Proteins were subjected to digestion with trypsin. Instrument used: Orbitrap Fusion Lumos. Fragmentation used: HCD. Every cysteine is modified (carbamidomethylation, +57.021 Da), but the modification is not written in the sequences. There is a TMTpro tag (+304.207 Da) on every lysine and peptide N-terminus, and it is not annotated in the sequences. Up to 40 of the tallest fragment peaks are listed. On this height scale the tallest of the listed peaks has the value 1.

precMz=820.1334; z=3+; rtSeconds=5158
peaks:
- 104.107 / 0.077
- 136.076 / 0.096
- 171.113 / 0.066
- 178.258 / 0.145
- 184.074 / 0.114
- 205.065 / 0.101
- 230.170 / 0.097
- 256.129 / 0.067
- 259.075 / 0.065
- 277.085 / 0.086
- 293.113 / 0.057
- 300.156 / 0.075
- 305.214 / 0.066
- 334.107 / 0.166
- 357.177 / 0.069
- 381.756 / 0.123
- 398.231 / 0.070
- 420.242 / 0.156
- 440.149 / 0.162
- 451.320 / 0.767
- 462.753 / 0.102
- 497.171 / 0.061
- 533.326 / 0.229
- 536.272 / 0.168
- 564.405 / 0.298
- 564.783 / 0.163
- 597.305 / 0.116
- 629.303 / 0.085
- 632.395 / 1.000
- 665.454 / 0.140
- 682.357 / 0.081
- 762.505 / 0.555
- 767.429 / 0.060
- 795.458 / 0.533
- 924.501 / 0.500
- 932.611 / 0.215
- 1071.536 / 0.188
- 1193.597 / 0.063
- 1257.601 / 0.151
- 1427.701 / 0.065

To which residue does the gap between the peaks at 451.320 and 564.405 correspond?
With a residue mass of 113.084, leucine or isoleucine (L/I) matches the gap of 113.085.

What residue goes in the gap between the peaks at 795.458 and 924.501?
A residue mass of 129.043, that of glutamate (E), matches the observed gap of 129.043.

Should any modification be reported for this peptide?
Yes. What should be reported: oxidation on M6.

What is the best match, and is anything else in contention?
DIVYEM[Oxidation]GELGVLGPTIK - 99%

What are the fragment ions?
632.40 → b3
451.32 → y1
762.51 → y4
795.46 → b4
924.50 → b5
564.41 → y2
533.33 → b2
932.61 → y6
1071.54 → b6
334.11 → internal-EM[Oxidation]G
440.15 → internal-YEM[Oxidation]
420.24 → b1
1257.60 → b8
665.45 → y3
381.76 → y4^2+
205.07 → internal-M[Oxidation]G
136.08 → immonium Y
277.09 → internal-EM[Oxidation]
300.16 → internal-GEL
357.18 → internal-GELG
256.13 → internal-GPT
305.21 → intact tag
171.11 → internal-LG
259.08 → internal-EM[Oxidation]-18
1427.70 → b10
1193.60 → b8-64
497.17 → internal-YEM[Oxidation]G
293.11 → internal-YE

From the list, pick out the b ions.
b1, b2, b3, b4, b5, b6, b8 and b10.

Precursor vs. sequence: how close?
By calculation the m/z is 820.1301, which means an error of +4.0 ppm.

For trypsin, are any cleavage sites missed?
Zero missed sites.

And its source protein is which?
Glutaryl-CoA dehydrogenase, mitochondrial (Gcdh, Q60759), residues 95 to 111.